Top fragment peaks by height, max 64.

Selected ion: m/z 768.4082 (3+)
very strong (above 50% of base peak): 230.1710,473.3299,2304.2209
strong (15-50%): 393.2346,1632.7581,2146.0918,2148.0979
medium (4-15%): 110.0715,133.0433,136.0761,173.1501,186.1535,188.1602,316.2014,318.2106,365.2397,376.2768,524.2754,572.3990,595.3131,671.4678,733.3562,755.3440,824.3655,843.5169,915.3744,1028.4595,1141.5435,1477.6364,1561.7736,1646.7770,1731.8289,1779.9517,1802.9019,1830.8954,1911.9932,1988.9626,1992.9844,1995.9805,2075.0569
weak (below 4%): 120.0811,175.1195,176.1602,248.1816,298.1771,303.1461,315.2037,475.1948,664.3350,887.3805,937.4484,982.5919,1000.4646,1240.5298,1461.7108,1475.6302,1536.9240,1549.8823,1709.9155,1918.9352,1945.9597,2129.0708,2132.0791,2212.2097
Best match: [+229.1629]-YMAC[+57.0215]C[+57.0215]LLYRGDVVPK[+229.1629]
P(correct): 0.99
Mods: a TMT 6/10/11-plex tag on the N-terminus, carbamidomethylation on C4, carbamidomethylation on C5 and a TMT 6/10/11-plex tag on K15; Explained intensity: 54%; Cleavages seen: 12 of 14; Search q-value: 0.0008; Observed mass: 2302.203 Da; Order not fixed by the main ion series: Y8-R9, G10-D11
Fragment annotation: 473.3299 [y(2)] | 230.1710 [tag ion] | 1632.7581 [b(11)] | 393.2346 [b(1)] | 376.2768 [y(1)] | 1028.4595 [b(6)] | 1830.8954 [b(13)] | 136.0761 [immonium Y] | 915.3744 [b(5)] | 1731.8289 [b(12)] | 365.2397 [a(1)] | 524.2754 [b(2)] | 755.3440 [b(4)] | 595.3131 [b(3)] | 1141.5435 [b(7)] | 133.0433 [immonium C(cam)] | 572.3990 [y(3)] | 671.4678 [y(4)] | 1779.9517 [y(13)] | 843.5169 [y(6)] | 1802.9019 [a(13)] | 982.5919 [y(7)-NH3] | 887.3805 [a(5)] | 1000.4646 [a(6)]

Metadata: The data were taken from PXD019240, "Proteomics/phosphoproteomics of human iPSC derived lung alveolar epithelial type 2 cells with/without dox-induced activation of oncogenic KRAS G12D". This one is from Homo sapiens. Proteolytic enzyme: trypsin. Data were collected on Q Exactive HF-X. Fragments with a clear isotope pattern were recalculated as singly charged ions.